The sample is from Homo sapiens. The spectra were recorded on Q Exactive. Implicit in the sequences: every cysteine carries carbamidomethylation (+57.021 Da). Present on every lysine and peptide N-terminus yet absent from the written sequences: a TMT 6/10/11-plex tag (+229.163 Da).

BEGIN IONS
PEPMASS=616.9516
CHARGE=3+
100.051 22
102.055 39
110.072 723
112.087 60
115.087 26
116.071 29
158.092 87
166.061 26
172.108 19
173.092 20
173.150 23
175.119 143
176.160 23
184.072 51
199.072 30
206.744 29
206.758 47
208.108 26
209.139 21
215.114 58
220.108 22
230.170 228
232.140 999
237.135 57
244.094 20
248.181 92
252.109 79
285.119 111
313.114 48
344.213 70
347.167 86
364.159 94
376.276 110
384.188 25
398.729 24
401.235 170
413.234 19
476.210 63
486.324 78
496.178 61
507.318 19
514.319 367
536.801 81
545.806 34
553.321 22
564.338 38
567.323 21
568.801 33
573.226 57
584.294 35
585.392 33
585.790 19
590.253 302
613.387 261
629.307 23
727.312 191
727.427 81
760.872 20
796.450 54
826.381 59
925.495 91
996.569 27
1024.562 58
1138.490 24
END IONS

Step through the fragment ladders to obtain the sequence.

The 3+ precursor at m/z 616.9516 corresponds to a neutral mass of 1847.833 Da.

y ions: C-terminus first, starting mass water plus a proton (19.018):
y1 175.119: +156.101 = R
y2 232.140: +57.021 = G
y3 347.167: +115.027 = D
y4 476.210: +129.043 = E
y5 590.253: +114.043 = N
y6 727.312: +137.059 = H
y7 826.381: +99.069 = V
Final y -> MH+: 1022.46 = a gap, not read here

b ladder, read from the N-terminal end, beginning with a proton (1.007):
b1 344.213: +343.206 = N with the terminal +229.16
b2 401.235: +57.022 = G
b3 514.319: +113.084 = L/I
b4 613.387: +99.068 = V
b5 727.427: +114.040 = N

b 727.427 plus y 826.381 differs from the neutral mass plus two protons by 296.04 = a gap, not read here

Sequence with mass gaps: NGLVN[296.04]VHNEDGR. Each L may be isoleucine.

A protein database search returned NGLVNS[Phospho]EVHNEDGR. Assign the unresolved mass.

296.04 Da is S[Phospho]E, whose residues add up to 296.041.
Whole peptide: calculated 1847.837 Da, measured 1847.833.

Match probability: 99%
Peak identities:
  102.055 imm E
  110.072 imm H
  112.087 imm R-NH3
  158.092 y_1-NH3
  175.119 y_1
  209.139 internal VH-CO
  215.114 y_2-NH3
  230.170 intact tag
  232.140 y_2
  237.135 internal VH
  244.094 internal NE
  252.109 internal HN
  344.213 b_1
  347.167 y_3
  364.159 y_6++
  401.235 b_2
  476.210 y_4
  486.324 a_3
  496.178 internal HNED
  514.319 b_3
  573.226 y_5-NH3
  584.294 p-H3PO4+++
  585.392 a_4
  590.253 y_5
  613.387 b_4
  727.312 y_6
  727.427 b_5
  796.450 b_6-H3PO4
  826.381 y_7
  925.495 b_7-H3PO4
  1024.562 b_8-H3PO4
  1138.490 y_10-H3PO4